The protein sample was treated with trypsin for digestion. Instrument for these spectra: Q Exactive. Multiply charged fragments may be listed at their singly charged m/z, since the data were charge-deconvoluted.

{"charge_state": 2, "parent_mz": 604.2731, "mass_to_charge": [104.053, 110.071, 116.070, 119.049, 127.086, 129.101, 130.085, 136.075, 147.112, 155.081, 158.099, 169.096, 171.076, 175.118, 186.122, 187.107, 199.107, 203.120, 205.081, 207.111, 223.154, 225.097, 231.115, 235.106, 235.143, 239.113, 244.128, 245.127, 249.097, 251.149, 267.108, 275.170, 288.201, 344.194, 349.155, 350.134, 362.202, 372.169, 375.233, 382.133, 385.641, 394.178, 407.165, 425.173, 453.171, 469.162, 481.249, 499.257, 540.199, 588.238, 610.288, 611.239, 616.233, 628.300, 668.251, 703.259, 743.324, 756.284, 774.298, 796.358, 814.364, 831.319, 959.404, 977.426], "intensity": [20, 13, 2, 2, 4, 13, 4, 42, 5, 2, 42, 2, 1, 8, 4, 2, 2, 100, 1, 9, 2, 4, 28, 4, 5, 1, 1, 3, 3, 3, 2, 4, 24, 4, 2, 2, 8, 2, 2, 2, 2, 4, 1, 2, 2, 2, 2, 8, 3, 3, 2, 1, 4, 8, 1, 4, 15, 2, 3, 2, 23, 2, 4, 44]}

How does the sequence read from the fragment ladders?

The precursor sits at m/z 604.2731 with charge 2+, so the neutral mass is 1206.532 Da.

For the y series, read from the C-terminus and start from water plus a proton (19.018):
y1 147.112: +128.094 = K
y ion 275.170: +128.058 = a gap that could be Q, or A + G
y ion 362.202: +87.032 = S
y ion 499.257: +137.055 = H
y ion 628.300: +129.043 = E
y ion 743.324: +115.024 = D
y ion 814.364: +71.040 = A
y ion 977.426: +163.062 = Y
What remains between the final y ion and the whole peptide (MH+)? 230.11 = a gap that could be M + V

We read the b series from the N-terminus, starting from a proton (1.007):
b2 231.115: +230.108 = a gap that could be E + T, or M + V
b3 394.178: +163.063 = Y

These singly charged ions give only part of the sequence: {230.108}YADEHS{128.058}K.

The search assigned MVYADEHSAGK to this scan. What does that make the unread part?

- MV: calculated 230.109, observed 230.108
- AG: calculated 128.059, observed 128.058
Its calculated mass is 1206.534 Da, and the precursor gives 1206.532.

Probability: 0.99
Peak assignments: 104.05 (imm(M)) | 110.07 (imm(H)) | 129.10 (y(1)-H2O) | 130.09 (y(1)-NH3) | 136.08 (imm(Y)) | 147.11 (y(1)) | 186.12 (y(2)-H2O) | 187.11 (y(2)-NH3) | 203.12 (a(2)) | 207.11 (internal YA-CO) | 225.10 (internal HS) | 231.12 (b(2)) | 235.11 (internal YA) | 239.11 (internal EH-CO) | 249.10 (internal EH-H2O) | 267.11 (internal EH) | 275.17 (y(3)) | 344.19 (y(4)-H2O) | 350.13 (internal YAD) | 362.20 (y(4)) | 372.17 (y(7)^2) | 382.13 (internal DEH) | 394.18 (b(3)) | 425.17 (internal EHSA) | 453.17 (internal ADEH) | 469.16 (internal DEHS) | 481.25 (y(5)-H2O) | 499.26 (y(5)) | 610.29 (y(6)-H2O) | 628.30 (y(6)) | 743.32 (y(7)) | 796.36 (y(8)-H2O) | 814.36 (y(8)) | 959.40 (y(9)-H2O) | 977.43 (y(9))